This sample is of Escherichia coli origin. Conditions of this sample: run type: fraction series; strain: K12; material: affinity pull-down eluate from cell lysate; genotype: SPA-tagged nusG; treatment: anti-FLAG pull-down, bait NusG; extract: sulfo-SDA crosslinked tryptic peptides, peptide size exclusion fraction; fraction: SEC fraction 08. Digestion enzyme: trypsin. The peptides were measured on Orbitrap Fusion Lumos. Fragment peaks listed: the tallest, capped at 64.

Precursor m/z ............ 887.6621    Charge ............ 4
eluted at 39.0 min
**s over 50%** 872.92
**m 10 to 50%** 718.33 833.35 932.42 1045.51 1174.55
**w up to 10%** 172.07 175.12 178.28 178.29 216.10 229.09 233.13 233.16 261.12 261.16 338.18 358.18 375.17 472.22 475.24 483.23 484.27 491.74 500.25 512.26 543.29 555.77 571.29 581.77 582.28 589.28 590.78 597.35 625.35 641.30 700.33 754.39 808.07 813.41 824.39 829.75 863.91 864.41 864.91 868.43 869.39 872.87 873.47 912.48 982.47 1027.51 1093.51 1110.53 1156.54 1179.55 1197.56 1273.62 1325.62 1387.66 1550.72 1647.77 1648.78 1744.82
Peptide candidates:
1. LFNHLENNQSQSNGGYPPYNVELVDENHYR - very high
Molecular formula: C155H223N45O52
Intensity explained: 88%
Bonds covered: 23 of 29
Source protein: Small heat shock protein IbpA (ibpA, P0C055)
Protein's organism: Escherichia coli
Precursor neutral mass: 3546.619 Da
Order taken from the database: L1-F2, N3-H4, S12-Y16
What each peak is:
172.07	int(NG)
175.12	y1
216.10	int(QS)
229.09	int(NN)
233.13	int(YP-CO)
233.16	a2
261.12	int(YP)
261.16	b2
338.18	y2
358.18	b3-NH3
375.17	int(PYN)
472.22	int(PPYN)
475.24	y3
483.23	b8-NH3++
484.27	a4
491.74	b8++
512.26	b4
555.77	b9++
571.29	int(PPYNV)
582.28	y14+++
589.28	y4
590.78	b10-NH3++
597.35	a5
625.35	b5
700.33	int(PPYNVE)
718.33	y5
754.39	b6
824.39	y13++
833.35	y6
863.91	y14-H2O++
864.41	y14-NH3++
864.91	y14-NH3++ isotope
868.43	b7
872.92	y14++
932.42	y7
982.47	b8
1045.51	y8
1093.51	b9-NH3
1110.53	b9
1156.54	y9-H2O
1174.55	y9
1179.55	b10-H2O
1197.56	b10
1273.62	y10
1325.62	b11
1387.66	y11
1550.72	y12
1647.77	y13
1648.78	y13 isotope
1744.82	y14